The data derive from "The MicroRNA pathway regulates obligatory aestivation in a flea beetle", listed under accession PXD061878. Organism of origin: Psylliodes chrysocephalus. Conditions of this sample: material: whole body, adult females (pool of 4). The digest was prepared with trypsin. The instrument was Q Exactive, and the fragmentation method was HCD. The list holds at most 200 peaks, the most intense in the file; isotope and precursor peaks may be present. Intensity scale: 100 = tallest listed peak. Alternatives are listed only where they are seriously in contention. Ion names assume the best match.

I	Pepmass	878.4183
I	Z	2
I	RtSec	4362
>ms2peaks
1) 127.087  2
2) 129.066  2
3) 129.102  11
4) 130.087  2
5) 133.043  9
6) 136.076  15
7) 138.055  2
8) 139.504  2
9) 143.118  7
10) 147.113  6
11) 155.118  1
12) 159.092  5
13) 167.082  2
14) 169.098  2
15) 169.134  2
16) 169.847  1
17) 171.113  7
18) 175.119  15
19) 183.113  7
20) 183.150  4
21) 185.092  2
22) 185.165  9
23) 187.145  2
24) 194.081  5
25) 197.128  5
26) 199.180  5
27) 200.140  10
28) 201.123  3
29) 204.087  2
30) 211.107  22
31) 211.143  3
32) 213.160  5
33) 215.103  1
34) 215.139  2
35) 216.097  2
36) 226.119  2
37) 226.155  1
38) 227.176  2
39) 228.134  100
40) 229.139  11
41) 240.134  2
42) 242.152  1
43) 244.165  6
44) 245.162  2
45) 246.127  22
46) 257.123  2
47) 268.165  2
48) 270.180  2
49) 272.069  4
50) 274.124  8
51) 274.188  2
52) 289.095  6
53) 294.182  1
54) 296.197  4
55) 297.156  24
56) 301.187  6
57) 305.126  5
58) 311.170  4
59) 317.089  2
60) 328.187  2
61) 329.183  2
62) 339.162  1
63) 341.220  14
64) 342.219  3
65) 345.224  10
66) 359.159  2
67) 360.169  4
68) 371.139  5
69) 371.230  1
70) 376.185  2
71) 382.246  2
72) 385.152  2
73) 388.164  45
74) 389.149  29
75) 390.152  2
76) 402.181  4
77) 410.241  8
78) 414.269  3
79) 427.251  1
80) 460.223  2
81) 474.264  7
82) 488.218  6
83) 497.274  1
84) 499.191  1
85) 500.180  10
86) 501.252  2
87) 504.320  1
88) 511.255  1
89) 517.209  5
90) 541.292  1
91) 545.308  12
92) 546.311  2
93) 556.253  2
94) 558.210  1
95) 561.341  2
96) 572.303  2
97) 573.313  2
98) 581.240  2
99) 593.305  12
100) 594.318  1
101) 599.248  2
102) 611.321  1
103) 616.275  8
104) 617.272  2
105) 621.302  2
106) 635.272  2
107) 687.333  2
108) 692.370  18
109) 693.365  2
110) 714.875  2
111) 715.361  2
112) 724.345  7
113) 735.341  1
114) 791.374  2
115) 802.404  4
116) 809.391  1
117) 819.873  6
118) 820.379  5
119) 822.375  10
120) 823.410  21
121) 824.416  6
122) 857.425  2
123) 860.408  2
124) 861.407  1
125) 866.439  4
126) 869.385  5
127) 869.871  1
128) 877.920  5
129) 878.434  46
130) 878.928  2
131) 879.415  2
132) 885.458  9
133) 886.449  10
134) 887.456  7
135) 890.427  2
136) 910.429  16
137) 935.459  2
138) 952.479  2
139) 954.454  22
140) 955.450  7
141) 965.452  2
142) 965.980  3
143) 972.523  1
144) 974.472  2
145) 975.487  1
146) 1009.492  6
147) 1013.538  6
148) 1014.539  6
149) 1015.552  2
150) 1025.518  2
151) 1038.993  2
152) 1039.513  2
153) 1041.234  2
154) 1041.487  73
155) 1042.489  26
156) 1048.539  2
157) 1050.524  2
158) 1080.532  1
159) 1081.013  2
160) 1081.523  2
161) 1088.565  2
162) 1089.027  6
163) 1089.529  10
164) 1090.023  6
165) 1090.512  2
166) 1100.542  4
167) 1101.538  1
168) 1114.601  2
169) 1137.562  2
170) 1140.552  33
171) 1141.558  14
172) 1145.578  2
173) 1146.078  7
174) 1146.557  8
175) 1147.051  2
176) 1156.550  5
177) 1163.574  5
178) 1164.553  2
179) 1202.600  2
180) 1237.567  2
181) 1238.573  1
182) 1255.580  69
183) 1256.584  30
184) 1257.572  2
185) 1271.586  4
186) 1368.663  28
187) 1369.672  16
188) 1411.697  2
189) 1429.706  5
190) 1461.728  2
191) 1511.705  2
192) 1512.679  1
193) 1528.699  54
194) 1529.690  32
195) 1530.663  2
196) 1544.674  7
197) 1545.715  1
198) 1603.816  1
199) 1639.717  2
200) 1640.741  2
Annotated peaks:
175.119 → y1 +R
274.188 → y2 +V
345.224 → y3 +A
474.264 → y4 +E
545.308 → y5 +A
692.370 → y6 +F
823.410 → y7 +M
954.454 → y8 +M
1041.487 → y9 +S
1140.552 → y10 +V
1255.580 → y11 +D
1368.663 → y12 +I
1528.699 → y13 +C[Carbamidomethyl]
228.134 → b2 +VQ
388.164 → b3 +C[Carbamidomethyl]
501.252 → b4 +I
616.275 → b5 +D
1237.567 → y11-H2O
1639.717 → y14-NH3
819.873 → y14-H2O++
211.107 → b2-NH3
371.139 → b3-NH3
599.248 → b5-NH3
200.140 → a2
360.169 → a3
143.118 → int. AV-CO
171.113 → int. AV
215.103 → int. DV
246.127 → int. C[Carbamidomethyl]I-CO
274.124 → int. C[Carbamidomethyl]I
289.095 → int. QC[Carbamidomethyl]
328.187 → int. IDV
389.149 → int. C[Carbamidomethyl]ID
402.181 → int. QC[Carbamidomethyl]I
488.218 → int. C[Carbamidomethyl]IDV
517.209 → int. QC[Carbamidomethyl]ID
133.043 → imm C(cam)
229.139 → b2 M+1
390.152 → int. C[Carbamidomethyl]ID M+1
546.311 → y5 M+1
617.272 → b5 M+1
820.379 → y14-H2O++ M+1
824.416 → y7 M+1
955.450 → y8 M+1
1042.489 → y9 M+1
1141.558 → y10 M+1
1238.573 → y11-H2O M+1
1256.584 → y11 M+1
1369.672 → y12 M+1
1529.690 → y13 M+1
Rank 1: VQC[Carbamidomethyl]IDVSMMFAEAVR
How sure: near certain, 99%
Mods: carbamidomethylation on C3
Theoretical neutral mass: 1754.8154 Da
Intensity explained: 59%
Backbone bonds with an ion: 13 of 14
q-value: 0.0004
Protein's organism: Psylliodes chrysocephalus
Order not shown by the fragments: V1-Q2